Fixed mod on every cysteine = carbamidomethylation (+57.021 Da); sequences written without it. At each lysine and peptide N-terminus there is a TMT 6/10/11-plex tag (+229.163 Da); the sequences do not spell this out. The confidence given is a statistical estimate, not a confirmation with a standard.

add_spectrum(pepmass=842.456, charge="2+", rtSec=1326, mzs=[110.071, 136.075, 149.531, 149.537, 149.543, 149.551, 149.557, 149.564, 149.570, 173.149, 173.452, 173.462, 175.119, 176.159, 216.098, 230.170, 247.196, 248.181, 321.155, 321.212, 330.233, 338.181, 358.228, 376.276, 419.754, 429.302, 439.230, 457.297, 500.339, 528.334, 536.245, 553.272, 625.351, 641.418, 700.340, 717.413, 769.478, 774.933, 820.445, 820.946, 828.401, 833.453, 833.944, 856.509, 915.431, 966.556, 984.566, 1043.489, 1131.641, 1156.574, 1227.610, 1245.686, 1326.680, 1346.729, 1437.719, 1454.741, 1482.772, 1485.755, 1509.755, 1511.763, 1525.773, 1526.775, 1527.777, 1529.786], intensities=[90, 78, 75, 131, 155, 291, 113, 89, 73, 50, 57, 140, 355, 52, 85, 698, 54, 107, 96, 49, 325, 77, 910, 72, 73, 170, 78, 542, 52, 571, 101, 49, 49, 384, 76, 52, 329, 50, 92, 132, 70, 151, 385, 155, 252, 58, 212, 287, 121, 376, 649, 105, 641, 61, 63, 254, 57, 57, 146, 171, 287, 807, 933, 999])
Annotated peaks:
175.119,y1
338.181,y2
439.230,y3
553.272,y4
700.340,y5
828.401,y6
915.431,y7
1043.489,y8
1156.574,y9
1227.610,y10
1326.680,y11
358.228,b1
457.297,b2
528.334,b3
641.418,b4
769.478,b5
856.509,b6
984.566,b7
1131.641,b8
1245.686,b9
1346.729,b10
321.155,y2-NH3
536.245,y4-NH3
966.556,b7-H2O
330.233,a1
429.302,a2
500.339,a3
833.453,precursor-H2O++
833.944,precursor-NH3++
216.098,int. QS
136.075,immonium Y
230.170,cleaved tag
Rank 1: QVALQSQFNTYR
Assignment confidence: confident, 99%
Lower-ranked matches: none in contention
PTMs: only the fixed ones
Chemical formula: C72[13C]4H119N20[15N]O22
Monoisotopic mass: 1682.8943 Da
Share of listed intensity explained: 59%
Taxon: Homo sapiens

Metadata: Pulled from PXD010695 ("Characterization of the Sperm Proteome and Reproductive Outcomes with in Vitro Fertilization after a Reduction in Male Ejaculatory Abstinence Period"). The sample comes from Homo sapiens. Sample details: material: sperm from semen; clinical group: normal. Protease used: trypsin. The measurements used Orbitrap Fusion as the mass spectrometer and HCD for fragmentation.